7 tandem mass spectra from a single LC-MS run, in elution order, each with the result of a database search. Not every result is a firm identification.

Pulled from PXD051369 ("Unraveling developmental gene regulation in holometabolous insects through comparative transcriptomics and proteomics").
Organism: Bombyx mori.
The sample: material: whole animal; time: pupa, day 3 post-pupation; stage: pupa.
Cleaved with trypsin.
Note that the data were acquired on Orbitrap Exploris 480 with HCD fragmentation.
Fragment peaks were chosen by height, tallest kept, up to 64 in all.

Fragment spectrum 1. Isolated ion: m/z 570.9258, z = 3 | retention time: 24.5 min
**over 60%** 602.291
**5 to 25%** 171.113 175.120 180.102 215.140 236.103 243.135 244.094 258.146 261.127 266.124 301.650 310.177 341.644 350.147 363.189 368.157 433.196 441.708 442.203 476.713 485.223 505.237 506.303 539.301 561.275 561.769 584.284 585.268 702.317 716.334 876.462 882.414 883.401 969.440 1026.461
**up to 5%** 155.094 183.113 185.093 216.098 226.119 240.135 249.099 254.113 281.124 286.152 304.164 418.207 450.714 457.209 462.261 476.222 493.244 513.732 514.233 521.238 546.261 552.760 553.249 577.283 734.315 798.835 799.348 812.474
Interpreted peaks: 215.140 a2, 243.135 b2, 258.146 y2-H2O, 363.189 y3, 462.261 y4, 546.261 y9-H2O^2+, 577.283 y5, 702.317 y12-CH4SO^2+, 734.315 y12^2+, 798.835 y13^2+
Leading candidate: IENEDQEM(ox)KDVSEK as its M+1 isotope
Chance of being right: 75%

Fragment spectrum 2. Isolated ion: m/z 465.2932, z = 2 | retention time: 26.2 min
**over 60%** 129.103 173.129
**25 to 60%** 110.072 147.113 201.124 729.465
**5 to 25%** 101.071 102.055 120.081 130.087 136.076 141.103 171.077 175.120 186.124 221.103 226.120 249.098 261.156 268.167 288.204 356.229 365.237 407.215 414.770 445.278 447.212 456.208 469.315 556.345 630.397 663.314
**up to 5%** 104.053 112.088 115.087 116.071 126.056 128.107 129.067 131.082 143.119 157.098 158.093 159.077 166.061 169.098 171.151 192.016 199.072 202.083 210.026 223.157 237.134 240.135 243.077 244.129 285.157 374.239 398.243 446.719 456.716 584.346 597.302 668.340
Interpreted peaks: 129.103 y1-H2O, 130.087 y1-NH3, 147.113 y1, 173.129 a2, 201.124 b2, 244.129 y2-NH3, 261.156 y2, 356.229 y3-H2O, 365.237 y6^2+, 374.239 y3, 414.770 y7^2+, 445.278 y4, 469.315 int. VK(cam)AI, 556.345 b5, 630.397 y5, 729.465 y6
Leading candidate: TVVK(cam)AINK
Chance of being right: 90%
Mods: carbamidomethylation on K4; Chemical formula: C41H76N12O12; Calculated mass: 928.5706 Da; Precursor error: +1.4 ppm; Matched intensity: 51%; Protein's organism: Bombyx mori

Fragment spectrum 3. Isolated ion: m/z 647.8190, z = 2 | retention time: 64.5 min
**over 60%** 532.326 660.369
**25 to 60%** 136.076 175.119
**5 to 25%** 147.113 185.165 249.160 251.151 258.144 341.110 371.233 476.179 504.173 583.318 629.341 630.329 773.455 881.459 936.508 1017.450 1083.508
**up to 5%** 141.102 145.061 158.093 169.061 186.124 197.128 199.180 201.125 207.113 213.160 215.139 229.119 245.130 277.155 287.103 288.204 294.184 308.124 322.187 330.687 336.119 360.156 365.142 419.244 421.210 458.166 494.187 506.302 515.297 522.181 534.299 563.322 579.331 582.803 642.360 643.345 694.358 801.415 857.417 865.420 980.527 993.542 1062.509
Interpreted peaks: 136.076 imm. Y, 158.093 y1-NH3, 169.061 b2-H2O, 175.119 y1, 201.125 int. SL, 249.160 int. YI-CO, 277.155 int. YI, 288.204 y2, 330.687 y6^2+, 336.119 int. N(deam)GY, 341.110 b4-H2O, 494.187 a5, 504.173 b5-H2O, 522.181 b5, 563.322 y5, 642.360 y6-H2O, 643.345 y6-NH3, 660.369 y6, 773.455 y7, 936.508 y8, 993.542 y9
Leading candidate: EGN(deam)GYIPTSSLR
Chance of being right: 99%
Mods: deamidation on N3; Chemical formula: C55H87N15O21; Calculated mass: 1293.6201 Da; Precursor error: +2.6 ppm; Matched intensity: 48%

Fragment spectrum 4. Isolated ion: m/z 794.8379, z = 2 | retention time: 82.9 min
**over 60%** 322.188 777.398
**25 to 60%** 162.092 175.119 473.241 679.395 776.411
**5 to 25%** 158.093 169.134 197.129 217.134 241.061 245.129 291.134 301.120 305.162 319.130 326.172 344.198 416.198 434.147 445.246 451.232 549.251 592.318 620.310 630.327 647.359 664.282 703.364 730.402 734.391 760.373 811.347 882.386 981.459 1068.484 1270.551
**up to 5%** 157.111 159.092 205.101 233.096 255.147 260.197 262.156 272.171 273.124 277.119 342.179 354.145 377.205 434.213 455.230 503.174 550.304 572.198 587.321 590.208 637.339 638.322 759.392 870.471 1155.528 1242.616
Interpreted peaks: 162.092 a1, 291.134 a2, 301.120 b2-H2O, 319.130 b2, 377.205 y3, 503.174 b4-H2O, 549.251 y5, 590.208 b5-H2O, 664.282 y6, 811.347 y7, 882.386 y8, 981.459 y9, 1068.484 y10, 1155.528 y11, 1270.551 y12
Leading candidate: (ac)-FEDSSVAFDGDTEK
Chance of being right: 85%
Mods: acetylation on the N-terminus; Chemical formula: C68H97N15O29; Calculated mass: 1587.6577 Da; Precursor error: +2.3 ppm; Matched intensity: 19%; Protein's organism: Bombyx mori

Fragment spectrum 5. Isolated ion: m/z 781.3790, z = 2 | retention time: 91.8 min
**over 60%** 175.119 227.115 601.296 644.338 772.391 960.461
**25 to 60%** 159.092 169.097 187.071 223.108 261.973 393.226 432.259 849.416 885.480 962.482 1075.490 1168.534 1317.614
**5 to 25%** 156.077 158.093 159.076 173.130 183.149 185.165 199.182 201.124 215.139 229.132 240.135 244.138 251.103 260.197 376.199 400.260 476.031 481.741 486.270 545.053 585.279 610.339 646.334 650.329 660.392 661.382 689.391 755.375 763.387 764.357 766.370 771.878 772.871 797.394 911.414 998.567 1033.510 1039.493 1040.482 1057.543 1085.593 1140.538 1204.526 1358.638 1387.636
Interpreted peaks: 158.093 y1-NH3, 175.119 y1, 227.115 b2-NH3, 229.132 y2-NH3, 244.138 b2, 376.199 y3-NH3, 393.226 y3, 486.270 b4, 601.296 b5, 650.329 y5, 764.357 b6, 771.878 p-H2O^2+, 797.394 y6, 911.414 b7, 960.461 y7, 1039.493 b8, 1075.490 y8, 1140.538 a9, 1168.534 b9, 1204.526 y9, 1317.614 y10
Leading candidate: SRLEDYFQEFAR as its M+1 isotope
Chance of being right: 99%
Mods: none; Chemical formula: C70H101N19O22; Calculated mass: 1559.7369 Da; Matched intensity: 42%

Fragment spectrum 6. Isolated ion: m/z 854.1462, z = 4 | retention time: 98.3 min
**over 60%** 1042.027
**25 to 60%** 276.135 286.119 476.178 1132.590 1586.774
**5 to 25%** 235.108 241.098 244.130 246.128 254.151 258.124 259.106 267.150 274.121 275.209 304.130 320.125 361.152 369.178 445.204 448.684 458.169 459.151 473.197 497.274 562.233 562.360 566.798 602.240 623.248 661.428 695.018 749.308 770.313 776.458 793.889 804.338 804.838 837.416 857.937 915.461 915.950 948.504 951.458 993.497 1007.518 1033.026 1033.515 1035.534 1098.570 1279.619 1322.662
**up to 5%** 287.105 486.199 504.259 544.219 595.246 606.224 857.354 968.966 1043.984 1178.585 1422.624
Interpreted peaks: 235.108 int. FS, 244.130 int. DK, 246.128 int. C(cam)L-CO, 254.151 int. PGV, 274.121 int. C(cam)L, 275.209 y2, 276.135 a2, 286.119 b2-H2O, 287.105 b2-NH3, 304.130 b2, 320.125 int. FGD, 361.152 b3, 369.178 int. PGVD, 458.169 b4-H2O, 459.151 b4-NH3, 476.178 b4, 497.274 int. PGVDK, 562.360 y5, 566.798 y11^2+, 606.224 b5-NH3, 623.248 b5, 661.428 y6, 695.018 y20^3+, 770.313 b6, 776.458 y7, 793.889 y15^2+, 857.354 b7, 857.937 y16^2+, 915.461 y17^2+, 948.504 y9, 993.497 y19^2+, 1033.026 y20-H2O^2+, 1033.515 y20-NH3^2+, 1035.534 y10, 1042.027 y20^2+, 1098.570 y21^2+, 1132.590 y11, 1178.585 y22^2+, 1586.774 y15
Leading candidate: (ac)-NFGDFFSGGSC(cam)LPGVDKPENNPSGDDVSSLKK
Chance of being right: 85%
Mods: acetylation on the N-terminus and carbamidomethylation on C11; Chemical formula: C147H221N39O53S; Calculated mass: 3412.5518 Da; Precursor error: +1.2 ppm; Matched intensity: 76%; Protein's organism: Bombyx mori

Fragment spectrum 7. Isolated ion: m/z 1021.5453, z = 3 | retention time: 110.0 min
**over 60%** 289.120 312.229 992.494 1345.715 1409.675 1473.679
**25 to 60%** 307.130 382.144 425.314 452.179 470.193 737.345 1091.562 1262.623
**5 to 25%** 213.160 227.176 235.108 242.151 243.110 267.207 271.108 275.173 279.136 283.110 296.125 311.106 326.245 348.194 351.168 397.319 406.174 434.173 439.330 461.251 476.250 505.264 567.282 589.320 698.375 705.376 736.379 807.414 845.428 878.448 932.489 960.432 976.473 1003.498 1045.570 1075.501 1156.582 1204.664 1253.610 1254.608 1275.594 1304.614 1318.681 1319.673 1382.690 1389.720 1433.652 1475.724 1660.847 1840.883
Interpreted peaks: 275.173 y3, 312.229 b3, 397.319 a4, 425.314 b4, 505.264 y5, 705.376 y7, 1156.582 y21^2+, 1253.610 y23-H2O^2+, 1262.623 y23^2+, 1382.690 y12, 1840.883 y16
Leading candidate: VVLLLPDGTLTVTELDKEQYESITEAGK as its M+1 isotope
Chance of being right: 90%
Mods: none; Chemical formula: C136H225N31O48; Calculated mass: 3060.6118 Da; Matched intensity: 19%